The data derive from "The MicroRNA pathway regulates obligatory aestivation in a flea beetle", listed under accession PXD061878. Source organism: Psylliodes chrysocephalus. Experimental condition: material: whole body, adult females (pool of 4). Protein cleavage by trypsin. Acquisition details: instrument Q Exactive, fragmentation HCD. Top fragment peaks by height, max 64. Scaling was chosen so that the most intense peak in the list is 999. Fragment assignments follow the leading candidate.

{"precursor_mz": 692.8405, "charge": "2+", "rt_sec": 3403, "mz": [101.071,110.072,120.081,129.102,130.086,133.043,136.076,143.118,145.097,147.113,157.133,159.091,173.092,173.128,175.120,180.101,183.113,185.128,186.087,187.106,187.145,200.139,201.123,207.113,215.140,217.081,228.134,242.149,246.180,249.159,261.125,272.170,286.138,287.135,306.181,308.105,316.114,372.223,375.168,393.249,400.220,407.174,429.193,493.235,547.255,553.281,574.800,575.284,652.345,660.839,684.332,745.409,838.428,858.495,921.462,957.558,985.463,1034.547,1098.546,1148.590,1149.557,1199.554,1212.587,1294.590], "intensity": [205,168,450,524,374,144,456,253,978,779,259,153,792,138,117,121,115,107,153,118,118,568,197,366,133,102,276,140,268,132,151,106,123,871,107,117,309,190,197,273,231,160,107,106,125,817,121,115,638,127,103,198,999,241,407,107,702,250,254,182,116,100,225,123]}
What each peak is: 147.11: y1 +K, 246.18: y2 +V, 393.25: y3 +F, 553.28: y4 +C[+57.0215], 652.35: y5 +V, 838.43: y6 +W, 985.46: y7 +M[+15.9949], 493.24: y7(2+), 1098.55: y8 +L, 1212.59: y9 +N, 173.09: b2 +TA, 287.14: b3 +N, 400.22: b4 +L, 547.26: b5 +M[+15.9949], 129.10: y1-18, 130.09: y1-17, 921.46: y7-64, 1034.55: y8-64, 1148.59: y9-64, 145.10: a2, 372.22: a4, 660.84: precursor-64(2+), 684.33: precursor-17(2+), 186.09: internal AN, 200.14: internal NL-28, 228.13: internal NL, 261.13: internal LM[+15.9949], 308.11: internal C[+57.0215]F, 375.17: internal NLM[+15.9949], 407.17: internal VC[+57.0215]F, 120.08: imm(F), 133.04: imm(C(cam)), 159.09: imm(W)
Candidate: TANLM[+15.9949]WVC[+57.0215]FVK
Probability correct: 99%
Modifications: oxidation on M5 and carbamidomethylation on C8; Chemical formula: C63H97N15O16S2; Precursor error: -1.1 ppm; Matched intensity: 71%; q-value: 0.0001; Protein's organism: Psylliodes chrysocephalus; Order taken from the database: T1-A2
Probable co-eluting peptide: AEDLVLGDVVEVK (2+), giving 316.11: b3, 745.41: y7, 858.50: y8, 957.56: y9